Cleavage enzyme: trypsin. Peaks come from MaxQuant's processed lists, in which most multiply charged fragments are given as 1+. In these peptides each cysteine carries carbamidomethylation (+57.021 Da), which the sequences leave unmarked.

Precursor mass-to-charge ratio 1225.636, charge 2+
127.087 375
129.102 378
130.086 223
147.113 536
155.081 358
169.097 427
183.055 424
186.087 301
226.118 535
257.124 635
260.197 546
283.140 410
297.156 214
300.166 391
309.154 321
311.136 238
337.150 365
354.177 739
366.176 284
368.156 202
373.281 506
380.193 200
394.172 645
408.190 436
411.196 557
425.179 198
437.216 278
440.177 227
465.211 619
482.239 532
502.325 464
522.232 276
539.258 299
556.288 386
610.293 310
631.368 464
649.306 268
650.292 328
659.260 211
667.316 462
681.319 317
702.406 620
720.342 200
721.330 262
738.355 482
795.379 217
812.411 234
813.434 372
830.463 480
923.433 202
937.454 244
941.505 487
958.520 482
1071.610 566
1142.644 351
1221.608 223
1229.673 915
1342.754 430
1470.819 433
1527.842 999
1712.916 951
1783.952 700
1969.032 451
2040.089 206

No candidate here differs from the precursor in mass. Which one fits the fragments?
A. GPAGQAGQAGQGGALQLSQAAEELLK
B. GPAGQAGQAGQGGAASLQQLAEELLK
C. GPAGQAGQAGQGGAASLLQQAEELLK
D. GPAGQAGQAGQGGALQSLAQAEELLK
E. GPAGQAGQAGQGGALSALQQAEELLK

E: GPAGQAGQAGQGGALSALQQAEELLK.

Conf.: 0.99
Matched peaks: {"147.113": "y1 +K", "260.197": "y2 +L", "373.281": "y3 +L", "502.325": "y4 +E", "631.368": "y5 +E", "702.406": "y6 +A", "830.463": "y7 +Q", "958.520": "y8 +Q", "1071.610": "y9 +L", "1142.644": "y10 +A", "1229.673": "y11 +S", "1342.754": "y12 +L", "1470.819": "y14 +GA", "1527.842": "y15 +G", "1712.916": "y17 +GQ", "1783.952": "y18 +A", "1969.032": "y20 +GQ", "2040.089": "y21 +A", "155.081": "b2 +GP", "226.118": "b3 +A", "283.140": "b4 +G", "411.196": "b5 +Q", "482.239": "b6 +A", "539.258": "b7 +G", "667.316": "b8 +Q", "738.355": "b9 +A", "795.379": "b10 +G", "923.433": "b11 +Q", "1221.608": "b15", "129.102": "y1-H2O", "130.086": "y1-NH3", "813.434": "y7-NH3", "941.505": "y8-NH3", "394.172": "b5-NH3", "465.211": "b6-NH3", "522.232": "b7-NH3", "649.306": "b8-H2O", "650.292": "b8-NH3", "720.342": "b9-H2O", "721.330": "b9-NH3", "127.087": "a2", "169.097": "internal PA", "186.087": "internal GQ", "257.124": "internal QQ", "354.177": "internal PAGQ"}